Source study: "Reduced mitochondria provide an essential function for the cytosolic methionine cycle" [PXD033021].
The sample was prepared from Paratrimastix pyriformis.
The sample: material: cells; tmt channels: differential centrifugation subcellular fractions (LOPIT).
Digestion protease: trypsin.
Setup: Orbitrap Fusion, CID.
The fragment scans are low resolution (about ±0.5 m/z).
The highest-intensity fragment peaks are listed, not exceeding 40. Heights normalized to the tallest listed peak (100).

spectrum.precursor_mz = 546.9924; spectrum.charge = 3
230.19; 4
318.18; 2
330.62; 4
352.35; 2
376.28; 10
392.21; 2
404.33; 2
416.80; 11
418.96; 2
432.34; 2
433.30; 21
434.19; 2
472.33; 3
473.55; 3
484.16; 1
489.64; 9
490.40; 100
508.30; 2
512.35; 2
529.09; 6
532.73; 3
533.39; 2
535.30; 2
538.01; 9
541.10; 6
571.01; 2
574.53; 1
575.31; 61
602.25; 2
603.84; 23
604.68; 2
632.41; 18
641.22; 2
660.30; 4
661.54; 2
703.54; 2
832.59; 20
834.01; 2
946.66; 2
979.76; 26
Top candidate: (tmt)-GVFVAEFIGGGK(tmt) (high, 99%)
Formula: C72[13C]8H125N15[15N]2O19; Theoretical neutral mass: 1637.9547 Da; Error: +0.4 ppm; Share of listed intensity explained: 84%; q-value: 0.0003; Neutral mass: 1637.955 Da
Fragment assignments: [(330.62, "y5++"), (352.35, "b5++"), (376.28, "y1"), (416.80, "b6++"), (433.30, "y2"), (434.19, "y2 isotope"), (472.33, "y3-H2O"), (490.40, "y3 or b7++"), (538.01, "b8-H2O++"), (541.10, "precursor-H2O+++"), (575.31, "b9++"), (603.84, "b10++"), (632.41, "b4 or b11++"), (660.30, "y5"), (832.59, "b6"), (979.76, "b7")]